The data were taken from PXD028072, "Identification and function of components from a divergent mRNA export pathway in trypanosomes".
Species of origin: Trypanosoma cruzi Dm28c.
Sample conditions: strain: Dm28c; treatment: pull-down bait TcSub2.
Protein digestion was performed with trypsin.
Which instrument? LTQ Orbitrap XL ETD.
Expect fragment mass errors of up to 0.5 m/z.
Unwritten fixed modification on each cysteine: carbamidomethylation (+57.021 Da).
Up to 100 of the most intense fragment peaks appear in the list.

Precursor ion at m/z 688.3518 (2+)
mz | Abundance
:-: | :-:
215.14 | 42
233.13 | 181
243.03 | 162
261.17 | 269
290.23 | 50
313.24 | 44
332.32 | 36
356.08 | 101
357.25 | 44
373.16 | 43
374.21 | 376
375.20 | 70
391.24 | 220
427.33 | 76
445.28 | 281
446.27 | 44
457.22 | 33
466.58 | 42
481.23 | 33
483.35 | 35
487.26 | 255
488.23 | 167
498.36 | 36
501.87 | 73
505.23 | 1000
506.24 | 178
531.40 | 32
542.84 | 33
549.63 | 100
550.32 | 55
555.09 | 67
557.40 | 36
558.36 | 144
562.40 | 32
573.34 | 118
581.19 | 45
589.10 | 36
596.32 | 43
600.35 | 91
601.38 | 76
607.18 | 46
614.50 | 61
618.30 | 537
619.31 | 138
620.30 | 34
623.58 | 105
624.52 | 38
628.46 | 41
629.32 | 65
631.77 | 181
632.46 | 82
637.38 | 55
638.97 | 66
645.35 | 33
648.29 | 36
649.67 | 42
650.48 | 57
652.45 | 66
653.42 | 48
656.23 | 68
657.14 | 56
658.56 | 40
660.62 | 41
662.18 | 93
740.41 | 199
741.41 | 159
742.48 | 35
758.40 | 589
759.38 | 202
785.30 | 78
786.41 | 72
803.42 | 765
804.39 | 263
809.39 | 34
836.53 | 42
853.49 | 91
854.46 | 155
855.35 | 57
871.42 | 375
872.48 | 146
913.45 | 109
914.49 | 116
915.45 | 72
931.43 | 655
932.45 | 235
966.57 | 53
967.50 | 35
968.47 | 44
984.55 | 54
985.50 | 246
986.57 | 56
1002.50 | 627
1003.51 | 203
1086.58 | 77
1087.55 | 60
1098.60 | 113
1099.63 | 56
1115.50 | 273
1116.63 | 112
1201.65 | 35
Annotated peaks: y2 290.23 | y3 391.24 | y4 505.23 | y5 618.30 | y7 803.42 | y8 931.43 | y9 1002.50 | y10 1115.50 | y10++ 558.36 | y11++ 631.77 | b2 261.17 | b3 374.21 | b4 445.28 | b5 573.34 | b7 758.40 | b8 871.42 | b9 985.50 | b10 1086.58 | b11 1201.65 | y3-H2O 373.16 | y4-H2O 487.26 | y5-H2O 600.35 | y7-H2O 785.30 | y8-H2O 913.45 | y8-NH3 914.49 | y9-H2O 984.55 | y10-NH3 1098.60 | b2-H2O 243.03 | b4-H2O 427.33 | b7-H2O 740.41 | b8-H2O 853.49 | b8-NH3 854.46 | b9-NH3 968.47 | a2 233.13 | b3 13C 375.20 | b4 13C 446.27 | y4 13C 506.24 | y5 13C 619.31 | b7 13C 759.38 | y7 13C 804.39 | b8-NH3 13C 855.35 | b8 13C 872.48 | y8-NH3 13C 915.45 | y8 13C 932.45 | b9 13C 986.57 | y9 13C 1003.51 | b10 13C 1087.55 | y10-NH3 13C 1099.63 | y10 13C 1116.63
ID: (+42.01)-AFLAQNAINTDR
How sure: 85%
Close rivals: none in contention
Precursor mass error: -0.1 ppm; Cleavages seen: 10 of 11; Protein: Uncharacterized protein (TCDM_06825, V5BFQ6); Protein positions: 285-296; Species: Trypanosoma cruzi; Measured neutral mass: 1374.689 Da